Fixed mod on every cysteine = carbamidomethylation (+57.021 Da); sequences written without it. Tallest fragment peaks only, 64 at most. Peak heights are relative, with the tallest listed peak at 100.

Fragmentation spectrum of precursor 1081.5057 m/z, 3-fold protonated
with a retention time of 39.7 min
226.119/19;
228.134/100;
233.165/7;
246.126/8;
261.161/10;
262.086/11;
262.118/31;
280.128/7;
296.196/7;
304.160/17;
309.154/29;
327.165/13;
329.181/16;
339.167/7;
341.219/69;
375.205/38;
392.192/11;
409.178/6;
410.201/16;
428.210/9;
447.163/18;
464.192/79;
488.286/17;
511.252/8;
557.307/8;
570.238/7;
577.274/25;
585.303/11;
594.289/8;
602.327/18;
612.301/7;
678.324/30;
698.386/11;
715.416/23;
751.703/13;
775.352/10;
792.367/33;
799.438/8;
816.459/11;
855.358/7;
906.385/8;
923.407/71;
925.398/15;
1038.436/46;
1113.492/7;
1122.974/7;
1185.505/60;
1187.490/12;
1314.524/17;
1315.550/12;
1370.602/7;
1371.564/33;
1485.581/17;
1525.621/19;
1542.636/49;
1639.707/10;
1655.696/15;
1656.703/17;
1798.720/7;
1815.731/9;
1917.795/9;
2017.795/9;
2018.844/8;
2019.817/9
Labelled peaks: 304.160 y2 +ER; 464.192 y3 +C; 577.274 y4 +I; 678.324 y5 +T; 792.367 y6 +N; 923.407 y7 +M; 1038.436 y8 +D; 1185.505 y9 +F; 1371.564 y11 +GE; 1542.636 y13 +GN; 1655.696 y14 +L; 1815.731 y15 +C; 228.134 b2 +NI; 341.219 b3 +I; 488.286 b4 +F; 602.327 b5 +N; 715.416 b6 +I; 816.459 b7 +T; 447.163 y3-NH3; 906.385 y7-NH3; 1525.621 y13-NH3; 1798.720 y15-NH3; 585.303 b5-NH3; 698.386 b6-NH3; 799.438 b7-NH3; 226.119 int PGA; 233.165 int IF-CO; 261.161 int IF; 262.086 int TC; 262.118 int FN; 327.165 int PGAT; 329.181 int NIT; 339.167 int PSPG; 375.205 int IFN; 410.201 int PSPGA; 511.252 int PSPGAT; 1656.703 y14 M+1
Peptide call: NIIFNITPSPGATTCLGNGEFDMNTICER - 99%
PTMs: only the fixed ones
Theoretical neutral mass: 3241.4842 Da
Precursor mass error: +3.4 ppm
Explained intensity: 78%
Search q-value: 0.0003
Taxon: Plasmodium falciparum
Neutral mass: 3241.495 Da
Residues the ladder does not order: N1-I2, P8-T14, G17-N18, G19-E20, E28-R29

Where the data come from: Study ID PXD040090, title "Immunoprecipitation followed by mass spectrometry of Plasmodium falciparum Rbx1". The sample was prepared from Plasmodium falciparum 3D7. Recorded for this sample: genotype: episomal PfRbx1-myc expression; treatment: Myc-Trap immunoprecipitation; extract: anti-Myc immunoprecipitate eluate. Proteolysis: trypsin. Tandem mass spectra were obtained on Q Exactive HF by means of HCD fragmentation.